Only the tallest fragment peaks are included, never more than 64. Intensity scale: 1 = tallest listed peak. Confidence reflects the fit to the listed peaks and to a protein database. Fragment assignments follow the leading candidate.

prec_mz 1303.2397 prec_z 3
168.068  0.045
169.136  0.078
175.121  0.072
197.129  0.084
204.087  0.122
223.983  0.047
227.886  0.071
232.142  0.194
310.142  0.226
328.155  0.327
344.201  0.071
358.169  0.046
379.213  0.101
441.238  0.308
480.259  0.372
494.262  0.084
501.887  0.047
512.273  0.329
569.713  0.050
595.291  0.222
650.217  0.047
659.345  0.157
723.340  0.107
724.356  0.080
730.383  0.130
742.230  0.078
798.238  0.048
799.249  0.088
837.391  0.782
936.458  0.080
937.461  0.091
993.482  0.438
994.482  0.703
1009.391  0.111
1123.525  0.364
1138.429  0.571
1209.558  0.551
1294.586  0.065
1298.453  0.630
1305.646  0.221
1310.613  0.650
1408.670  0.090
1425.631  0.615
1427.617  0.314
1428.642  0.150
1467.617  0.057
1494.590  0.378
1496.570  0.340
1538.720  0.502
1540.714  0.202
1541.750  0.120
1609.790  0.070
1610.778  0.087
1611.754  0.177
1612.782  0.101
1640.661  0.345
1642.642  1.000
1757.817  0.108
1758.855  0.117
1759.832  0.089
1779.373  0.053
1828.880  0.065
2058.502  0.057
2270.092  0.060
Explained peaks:
175.121	y1
232.142	y2
310.142	internal PTE-H2O
328.155	internal PTE
344.201	internal PVF
379.213	y3
441.238	internal PTEL
480.259	y4
512.273	internal PTELA
595.291	y5
659.345	internal PTELAF
723.340	y6
798.238	b6
837.391	y7
936.458	y8
937.461	y8 iso1
993.482	y9
1209.558	y11
1310.613	y12
1425.631	y13
1538.720	y14
1640.661	b13
Suggested sequence: C[Carbamidomethyl]PC[Carbamidomethyl]C[Carbamidomethyl]YGPLEC[Carbamidomethyl]PVFPTELAFALDTSEGVNQDTFGR
Chance of being right: 90%
Formula: C169H251N43O56S4; Calculated mass: 3906.6998 Da; Mass error: -0.6 ppm; Share of listed intensity explained: 47%; Bond coverage: 15 of 33; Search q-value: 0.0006; From protein: Collagen alpha-3(VI) chain (COL6A3, P12111); Species: Homo sapiens; Neutral mass: 3906.697 Da

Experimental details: The sample was obtained from Homo sapiens. The sample was digested using trypsin.